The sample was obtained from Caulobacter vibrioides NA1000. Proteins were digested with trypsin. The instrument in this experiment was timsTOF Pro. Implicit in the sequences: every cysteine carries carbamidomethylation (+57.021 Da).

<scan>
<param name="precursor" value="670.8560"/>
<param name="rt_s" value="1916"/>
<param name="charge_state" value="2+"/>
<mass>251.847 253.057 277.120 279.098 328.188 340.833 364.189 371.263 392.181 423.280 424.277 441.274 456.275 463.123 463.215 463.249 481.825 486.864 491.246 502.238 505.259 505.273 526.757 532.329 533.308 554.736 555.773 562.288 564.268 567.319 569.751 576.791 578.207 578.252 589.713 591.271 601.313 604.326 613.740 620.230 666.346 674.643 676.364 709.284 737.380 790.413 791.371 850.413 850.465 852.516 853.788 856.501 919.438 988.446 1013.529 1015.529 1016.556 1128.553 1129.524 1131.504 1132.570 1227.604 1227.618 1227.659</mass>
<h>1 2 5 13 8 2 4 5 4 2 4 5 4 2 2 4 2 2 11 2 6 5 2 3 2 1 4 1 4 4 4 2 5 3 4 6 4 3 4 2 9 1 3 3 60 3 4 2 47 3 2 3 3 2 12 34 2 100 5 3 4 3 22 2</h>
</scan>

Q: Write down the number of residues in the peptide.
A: 11 residues long.

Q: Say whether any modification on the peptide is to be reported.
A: Modifications to report: none.

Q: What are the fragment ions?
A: y5 = 666.35, y6 +A = 737.38, y7 +L = 850.47, y8 +Y = 1013.53, y9 +D = 1128.55, y10 +V = 1227.62, b3 +IVD = 328.19, b4 +Y = 491.25, b5 +L = 604.33, b8 +ADE = 919.44, y4-H2O = 533.31, y9-H2O++ = 555.77, int(DY) = 279.10, int(DYL) = 392.18, int(DYLA) = 463.22

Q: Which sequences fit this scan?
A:
1. IVDYLADEFKK, 0.99

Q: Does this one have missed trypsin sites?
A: No cut occurred after K10, so the count is 1.

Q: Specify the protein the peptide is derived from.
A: Chaperone protein DnaK (dnaK, P20442), residues 231 to 241.